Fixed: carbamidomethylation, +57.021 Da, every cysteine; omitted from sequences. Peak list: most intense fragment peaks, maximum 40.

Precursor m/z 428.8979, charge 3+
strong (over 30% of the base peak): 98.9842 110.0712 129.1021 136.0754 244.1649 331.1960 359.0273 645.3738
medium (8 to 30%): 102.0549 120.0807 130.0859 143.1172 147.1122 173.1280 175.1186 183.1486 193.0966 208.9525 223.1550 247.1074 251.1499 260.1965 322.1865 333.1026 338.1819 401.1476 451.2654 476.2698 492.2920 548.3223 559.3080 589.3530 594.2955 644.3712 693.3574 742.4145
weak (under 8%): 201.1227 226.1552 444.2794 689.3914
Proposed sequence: TVHLTSSDISPK
Confidence: 0.99
Error: -0.2 ppm
Bond coverage: 8 of 11
Observed mass: 1283.672 Da
Order not shown by the fragments: T1-V2, T5-S7
Ions assigned: [(147.1122, "y(1)"), (244.1649, "y(2)"), (331.1960, "y(3)"), (444.2794, "y(4)"), (559.3080, "y(5)"), (201.1227, "b(2)"), (338.1819, "b(3)"), (451.2654, "b(4)"), (129.1021, "y(1)-H2O"), (130.0859, "y(1)-NH3"), (226.1552, "y(2)-H2O"), (173.1280, "a(2)"), (110.0712, "imm H")]
Probably co-isolated: AIHGSAGTISELK/3 at m/z 428.57, with y(2) 260.1965, b(3) 322.1865, y(4) 476.2698, y(5) 589.3530, b(7) 594.2955

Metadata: This one is from Schistosoma mansoni. Conditions of this sample: material: esophageal fragment of adult worm; time: adult, 45 days after mouse infection. Proteolysis: trypsin. The peptides were measured on Q Exactive HF.